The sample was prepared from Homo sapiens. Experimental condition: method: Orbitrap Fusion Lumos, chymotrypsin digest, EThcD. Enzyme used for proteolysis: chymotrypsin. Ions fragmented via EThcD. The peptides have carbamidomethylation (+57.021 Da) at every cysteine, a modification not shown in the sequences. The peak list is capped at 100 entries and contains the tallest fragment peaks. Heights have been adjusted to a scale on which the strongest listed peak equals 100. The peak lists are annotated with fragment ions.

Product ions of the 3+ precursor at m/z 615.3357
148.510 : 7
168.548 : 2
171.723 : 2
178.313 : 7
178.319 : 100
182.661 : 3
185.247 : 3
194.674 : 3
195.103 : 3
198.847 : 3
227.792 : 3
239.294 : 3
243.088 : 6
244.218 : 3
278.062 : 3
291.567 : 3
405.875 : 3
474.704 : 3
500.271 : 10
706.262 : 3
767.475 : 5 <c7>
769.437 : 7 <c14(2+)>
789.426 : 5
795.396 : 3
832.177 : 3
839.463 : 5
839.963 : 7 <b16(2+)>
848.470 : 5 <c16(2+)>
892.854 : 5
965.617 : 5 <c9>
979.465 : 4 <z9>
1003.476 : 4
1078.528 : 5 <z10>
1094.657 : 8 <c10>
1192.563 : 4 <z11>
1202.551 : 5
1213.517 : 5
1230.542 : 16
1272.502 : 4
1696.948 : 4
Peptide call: SLKLPPNVVEESARASF
Reliability: probable, 90%
Other possibilities: none found
PTMs: none
Formula: C82H134N22O26
Calculated monoisotopic mass: 1842.9840 Da
Precursor error: +0.7 ppm
Cleavages seen: 7 of 16
From protein: Alpha-2-macroglobulin (A2M, Q7SIH1)
Position in protein: 969-985
Stretches of unproven order: S1-P6, E11-R14, A15-S16